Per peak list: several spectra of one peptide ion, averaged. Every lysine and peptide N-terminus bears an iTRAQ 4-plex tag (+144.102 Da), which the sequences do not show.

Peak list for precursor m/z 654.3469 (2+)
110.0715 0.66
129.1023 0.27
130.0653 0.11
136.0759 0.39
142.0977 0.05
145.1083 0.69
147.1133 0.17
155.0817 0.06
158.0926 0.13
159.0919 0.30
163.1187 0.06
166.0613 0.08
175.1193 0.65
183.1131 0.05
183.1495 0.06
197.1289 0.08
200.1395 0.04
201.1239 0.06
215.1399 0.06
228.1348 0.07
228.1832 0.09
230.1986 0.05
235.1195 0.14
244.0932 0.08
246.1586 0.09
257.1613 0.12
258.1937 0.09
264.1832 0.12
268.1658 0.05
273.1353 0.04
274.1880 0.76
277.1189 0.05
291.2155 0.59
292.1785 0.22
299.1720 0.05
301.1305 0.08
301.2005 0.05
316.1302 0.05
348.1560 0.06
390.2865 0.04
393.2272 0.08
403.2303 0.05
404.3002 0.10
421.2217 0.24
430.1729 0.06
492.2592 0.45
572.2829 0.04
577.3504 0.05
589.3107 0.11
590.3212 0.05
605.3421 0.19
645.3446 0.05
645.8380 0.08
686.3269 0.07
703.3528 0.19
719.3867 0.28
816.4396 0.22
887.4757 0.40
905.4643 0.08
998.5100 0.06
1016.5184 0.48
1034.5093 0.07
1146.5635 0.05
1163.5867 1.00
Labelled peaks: 175.1193 is y1 +R; 274.1880 is y2 +V; 403.2303 is y3 +E; 589.3107 is y4 +W; 703.3528 is y5 +N; 816.4396 is y6 +L; 887.4757 is y7 +A; 1016.5184 is y8 +E; 292.1785 is b1 +F; 421.2217 is b2 +E; 492.2592 is b3 +A; 605.3421 is b4 +L; 719.3867 is b5 +N; 905.4643 is b6 +W; 1034.5093 is b7 +E; 158.0926 is y1-17; 257.1613 is y2-17; 572.2829 is y4-17; 686.3269 is y5-17; 998.5100 is y8-18; 264.1832 is a1; 393.2272 is a2; 577.3504 is a4; 645.3446 is precursor-18^2; 645.8380 is precursor-17^2; 200.1395 is internal LN-28; 228.1348 is internal LN; 273.1353 is internal NW-28; 299.1720 is internal ALN; 301.1305 is internal NW; 316.1302 is internal WE; 430.1729 is internal NWE; 159.0919 is imm. W; 145.1083 is intact tag; 590.3212 is y4 isotope
Possible sequences:
1. FEALNWEVR (prob. 99%)
Formula: C58[13C]3H90N15[15N]O16; Bond coverage: 8 of 8

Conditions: This sample is of Plasmodium falciparum origin. Fragmented by HCD.